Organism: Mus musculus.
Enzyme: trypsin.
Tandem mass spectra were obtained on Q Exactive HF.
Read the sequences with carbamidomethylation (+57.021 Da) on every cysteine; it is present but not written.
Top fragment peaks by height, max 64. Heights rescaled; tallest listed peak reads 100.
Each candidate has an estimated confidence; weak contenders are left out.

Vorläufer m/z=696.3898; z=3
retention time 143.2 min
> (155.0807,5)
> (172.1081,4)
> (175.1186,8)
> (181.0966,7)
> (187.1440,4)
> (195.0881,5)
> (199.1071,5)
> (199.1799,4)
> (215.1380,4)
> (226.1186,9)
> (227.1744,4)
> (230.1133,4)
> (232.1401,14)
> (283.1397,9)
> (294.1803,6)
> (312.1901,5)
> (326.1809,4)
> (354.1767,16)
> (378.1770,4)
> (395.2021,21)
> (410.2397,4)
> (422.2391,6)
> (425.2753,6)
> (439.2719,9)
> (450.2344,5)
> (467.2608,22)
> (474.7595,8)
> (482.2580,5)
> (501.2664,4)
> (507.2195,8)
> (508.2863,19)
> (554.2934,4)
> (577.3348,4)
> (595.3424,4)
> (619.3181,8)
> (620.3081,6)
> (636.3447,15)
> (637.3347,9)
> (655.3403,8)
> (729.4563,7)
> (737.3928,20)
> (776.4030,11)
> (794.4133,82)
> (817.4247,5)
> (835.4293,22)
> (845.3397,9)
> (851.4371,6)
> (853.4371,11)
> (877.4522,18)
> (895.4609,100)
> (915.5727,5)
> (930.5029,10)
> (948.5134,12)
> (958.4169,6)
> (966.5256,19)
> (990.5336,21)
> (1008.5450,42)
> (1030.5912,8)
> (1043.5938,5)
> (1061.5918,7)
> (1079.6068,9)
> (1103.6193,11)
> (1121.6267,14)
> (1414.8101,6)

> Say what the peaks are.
[(175.12, "y1"), (232.14, "y2"), (395.20, "y3"), (508.29, "y4"), (636.34, "y5"), (737.39, "y6"), (794.41, "y7"), (895.46, "y8"), (1008.55, "y9"), (1121.63, "y10"), (155.08, "b2"), (283.14, "b3"), (354.18, "b4"), (467.26, "b5"), (554.29, "b6"), (655.34, "b7"), (853.44, "b9"), (966.53, "b10"), (1079.61, "b11"), (378.18, "y3-NH3"), (619.32, "y5-NH3"), (776.40, "y7-H2O"), (877.45, "y8-H2O"), (990.53, "y9-H2O"), (1103.62, "y10-H2O"), (1414.81, "y13-H2O"), (450.23, "b5-NH3"), (637.33, "b7-H2O"), (835.43, "b9-H2O"), (948.51, "b10-H2O"), (1061.59, "b11-H2O"), (326.18, "a4"), (181.10, "int TP-H2O"), (187.14, "int TL-CO"), (199.11, "int TP"), (199.18, "int LL-CO"), (215.14, "int TL"), (226.12, "int PQ"), (227.17, "int LL"), (230.11, "int TQ"), (294.18, "int PTL-H2O"), (312.19, "int PTL"), (410.24, "int PQAL"), (425.28, "int PTLL")]

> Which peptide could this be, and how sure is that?
GPQALSTPTLLLTGTQLYGR
Confidence: 99%

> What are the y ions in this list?
y1, y2, y3, y4, y5, y6, y7, y8, y9 and y10.

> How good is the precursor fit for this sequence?
The mass error is +2.5 ppm, as the calculated m/z is 696.3880.